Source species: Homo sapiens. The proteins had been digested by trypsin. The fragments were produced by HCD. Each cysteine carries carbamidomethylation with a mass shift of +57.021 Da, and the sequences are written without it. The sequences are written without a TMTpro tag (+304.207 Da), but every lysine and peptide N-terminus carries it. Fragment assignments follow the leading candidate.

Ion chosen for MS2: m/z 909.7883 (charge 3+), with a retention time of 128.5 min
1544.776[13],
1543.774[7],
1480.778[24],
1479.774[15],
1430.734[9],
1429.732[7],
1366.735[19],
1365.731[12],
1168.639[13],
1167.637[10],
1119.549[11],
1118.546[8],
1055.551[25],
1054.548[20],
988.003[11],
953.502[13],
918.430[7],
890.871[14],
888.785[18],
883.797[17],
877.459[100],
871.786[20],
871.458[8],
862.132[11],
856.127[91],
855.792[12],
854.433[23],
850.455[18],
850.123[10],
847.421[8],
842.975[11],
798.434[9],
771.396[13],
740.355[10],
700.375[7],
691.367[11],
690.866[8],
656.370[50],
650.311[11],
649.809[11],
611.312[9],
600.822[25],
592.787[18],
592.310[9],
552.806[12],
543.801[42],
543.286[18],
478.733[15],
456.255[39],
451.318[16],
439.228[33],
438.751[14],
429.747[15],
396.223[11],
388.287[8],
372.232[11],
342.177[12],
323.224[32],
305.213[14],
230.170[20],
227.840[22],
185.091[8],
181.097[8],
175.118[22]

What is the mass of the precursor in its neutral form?
2726.343 Da, i.e. (m/z − 1.00728) × 3.

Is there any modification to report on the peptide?
Yes, this peptide carries phosphorylation on S4 and oxidation on M14.

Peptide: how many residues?
The peptide has 21 residues.

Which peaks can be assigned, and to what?
y(1)+ +R = 175.118, y(4)+ +PPS = 456.255, y(5)+ +S = 543.286, y(6)+ +I = 656.370, y(7)+ +D = 771.396, y(8)+ +M[Oxidation] = 918.430, y(10)+ +TV = 1118.546, y(13)+ +PTL = 1429.732, y(14)+ +N = 1543.774, b(5)++ = 478.733, b(7)++ +ID = 592.787, b(8)++ +N = 649.809, y(3)-NH3+ = 342.177, y(4)-NH3+ = 439.228, y(8)-CH4SO+ = 854.433, y(9)-CH4SO+ = 953.502, y(10)-CH4SO+ = 1054.548, y(11)-CH4SO+ = 1167.637, y(13)-CH4SO+ = 1365.731, y(14)-CH4SO+ = 1479.774, b(4)-H3PO4++ = 372.232, b(5)-H3PO4++ = 429.747, b(7)-H3PO4++ = 543.801, b(8)-H3PO4++ = 600.822, internal SP = 185.091, intact tag = 305.213, b(8)++ isotope = 650.311, y(10)-CH4SO+ isotope = 1055.551, y(10)+ isotope = 1119.549, y(11)-CH4SO+ isotope = 1168.639, y(13)-CH4SO+ isotope = 1366.735, y(13)+ isotope = 1430.734, y(14)-CH4SO+ isotope = 1480.778, y(14)+ isotope = 1544.776

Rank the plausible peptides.
RRGS[Phospho]DIDNPTLTVM[Oxidation]DISPPSR
How sure: 99%

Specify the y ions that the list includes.
y1, y4, y5, y6, y7, y8, y10, y13 and y14.